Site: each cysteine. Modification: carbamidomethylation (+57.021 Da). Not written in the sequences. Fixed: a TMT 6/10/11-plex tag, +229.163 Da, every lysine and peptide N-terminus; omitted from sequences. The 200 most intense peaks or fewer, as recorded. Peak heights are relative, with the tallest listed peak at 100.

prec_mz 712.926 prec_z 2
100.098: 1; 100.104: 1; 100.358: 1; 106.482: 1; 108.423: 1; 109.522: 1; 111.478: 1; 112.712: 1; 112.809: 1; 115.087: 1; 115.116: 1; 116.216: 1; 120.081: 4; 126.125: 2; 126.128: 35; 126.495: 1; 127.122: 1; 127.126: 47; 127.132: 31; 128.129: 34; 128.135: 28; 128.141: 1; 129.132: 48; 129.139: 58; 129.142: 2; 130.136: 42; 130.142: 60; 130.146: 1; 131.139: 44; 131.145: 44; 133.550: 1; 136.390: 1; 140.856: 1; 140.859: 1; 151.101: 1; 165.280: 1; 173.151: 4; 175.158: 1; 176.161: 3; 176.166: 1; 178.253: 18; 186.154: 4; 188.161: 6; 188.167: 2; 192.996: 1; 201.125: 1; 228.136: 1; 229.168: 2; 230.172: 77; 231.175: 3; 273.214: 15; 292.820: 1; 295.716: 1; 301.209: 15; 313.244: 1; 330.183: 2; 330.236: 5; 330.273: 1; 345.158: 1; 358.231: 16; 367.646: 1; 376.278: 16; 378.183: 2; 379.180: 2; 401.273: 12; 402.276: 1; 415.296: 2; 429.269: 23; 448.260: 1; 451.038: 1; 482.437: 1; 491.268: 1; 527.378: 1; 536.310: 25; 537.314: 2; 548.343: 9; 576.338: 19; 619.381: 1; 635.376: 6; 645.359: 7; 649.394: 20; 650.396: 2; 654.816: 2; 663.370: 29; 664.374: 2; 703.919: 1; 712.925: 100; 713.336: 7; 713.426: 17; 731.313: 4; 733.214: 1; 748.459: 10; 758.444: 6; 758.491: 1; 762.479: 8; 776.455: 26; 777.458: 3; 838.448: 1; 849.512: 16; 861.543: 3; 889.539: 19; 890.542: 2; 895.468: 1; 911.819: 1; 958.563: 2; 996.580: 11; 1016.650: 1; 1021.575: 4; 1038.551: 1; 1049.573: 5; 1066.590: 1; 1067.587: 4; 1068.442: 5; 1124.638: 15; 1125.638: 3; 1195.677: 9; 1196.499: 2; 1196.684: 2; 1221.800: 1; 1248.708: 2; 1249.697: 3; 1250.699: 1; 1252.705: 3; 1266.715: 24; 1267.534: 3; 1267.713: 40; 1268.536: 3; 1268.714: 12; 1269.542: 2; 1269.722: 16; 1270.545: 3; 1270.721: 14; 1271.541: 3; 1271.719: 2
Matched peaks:
- 120.081: imm F
- 126.125: reporter
- 126.128: reporter
- 127.122: reporter
- 127.126: reporter
- 127.132: reporter
- 128.129: reporter
- 128.135: reporter
- 128.141: reporter
- 129.132: reporter
- 129.139: reporter
- 129.142: reporter
- 130.136: reporter
- 130.142: reporter
- 130.146: reporter
- 131.139: reporter
- 131.145: reporter
- 201.125: internal SL
- 230.172: intact tag
- 231.175: intact tag M+1
- 273.214: a1
- 301.209: b1
- 330.236: a2
- 358.231: b2
- 376.278: y1
- 401.273: a3
- 402.276: a3 M+1
- 429.269: b3
- 536.310: y2
- 537.314: y2 M+1
- 548.343: a4
- 576.338: b4
- 635.376: a5
- 645.359: b5-H2O
- 649.394: y3
- 650.396: y3 M+1
- 663.370: b5
- 664.374: b5 M+1
- 703.919: precursor-H2O++
- 712.925: precursor++
- 713.426: precursor++ M+1
- 748.459: a6
- 758.444: b6-H2O
- 762.479: y4
- 776.455: b6
- 777.458: b6 M+1
- 849.512: y5
- 861.543: a7
- 889.539: b7
- 890.542: b7 M+1
- 996.580: y6
- 1021.575: a8
- 1049.573: b8
- 1124.638: y8
- 1125.638: y8 M+1
Peptide matches:
- AGAFSLLCK (prob. 0.99)
Molecular formula: C59[13C]8H111N13[15N]2O16S | Explained intensity: 80% | Backbone bonds with an ion: 8 of 8 | Source protein: DNA polymerase III subunit alpha (Dhaf_2410, B8FTK4) | Location: 878-886 | Protein's organism: Desulfitobacterium hafniense | Precursor neutral mass: 1423.837 Da

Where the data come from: Organism of origin: Desulfitobacterium hafniense DCB-2. Sample conditions: strain: DCB-2; material: cells; extract: OFF-Gel peptide fraction; fraction: 12. The peptides result from digestion with trypsin. The instrument was Orbitrap Fusion Lumos, and the fragmentation method was HCD.